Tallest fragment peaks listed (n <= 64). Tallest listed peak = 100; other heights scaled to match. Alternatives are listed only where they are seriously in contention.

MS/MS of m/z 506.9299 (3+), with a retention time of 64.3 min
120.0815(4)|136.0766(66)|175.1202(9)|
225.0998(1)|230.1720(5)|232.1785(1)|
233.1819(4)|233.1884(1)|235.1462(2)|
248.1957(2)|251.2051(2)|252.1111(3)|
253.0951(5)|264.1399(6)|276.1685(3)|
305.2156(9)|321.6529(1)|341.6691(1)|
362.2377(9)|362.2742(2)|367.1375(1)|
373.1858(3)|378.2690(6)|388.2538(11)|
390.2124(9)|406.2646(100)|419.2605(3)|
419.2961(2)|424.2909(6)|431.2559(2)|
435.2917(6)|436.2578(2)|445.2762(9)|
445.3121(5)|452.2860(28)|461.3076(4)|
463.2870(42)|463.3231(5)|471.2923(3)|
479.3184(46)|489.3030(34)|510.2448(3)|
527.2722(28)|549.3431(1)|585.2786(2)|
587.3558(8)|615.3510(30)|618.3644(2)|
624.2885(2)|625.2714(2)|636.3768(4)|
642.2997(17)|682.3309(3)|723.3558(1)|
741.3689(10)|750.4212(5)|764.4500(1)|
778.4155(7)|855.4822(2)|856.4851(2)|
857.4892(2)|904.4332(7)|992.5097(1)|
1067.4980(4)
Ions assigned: {"y1": 175.1202, "y2": 276.1685, "y3": 390.2124, "y4": 527.2722, "y4++": 264.1399, "y5": 642.2997, "y5++": 321.6529, "y6": 741.3689, "y7": 904.4332, "y8": 1067.4980, "b1": 452.2860, "b2": 615.3510, "b3": 778.4155, "b5": 992.5097, "y3-NH3": 373.1858, "y4-NH3": 510.2448, "y5-H2O": 624.2885, "y5-NH3": 625.2714, "y6-H2O": 723.3558, "a1": 424.2909, "a2": 587.3558, "a3": 750.4212, "int. DH-CO": 225.0998, "int. HN": 252.1111, "int. DH": 253.0951, "int. DHN": 367.1375, "imm(F)": 120.0815, "imm(Y)": 136.0766, "whole tag": 305.2156}
Sequence: [TMTpro]-FYYVDHNTR
Chance of being right: 0.99
Competing matches: n/a
Calculated mass: 1517.7588 Da | Bond coverage: 8 of 8 | From protein: NEDD4-like E3 ubiquitin-protein ligase WWP2 (Wwp2, Q9DBH0) | Protein's organism: Mus musculus | Measured neutral mass: 1517.768 Da | Stretches of unproven order: none

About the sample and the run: Biological source: Mus musculus. Sample conditions: run type: fraction series; material: hippocampus; fraction: 6. Protease for the digest: trypsin. Spectra from Orbitrap Exploris 480, fragmentation method HCD.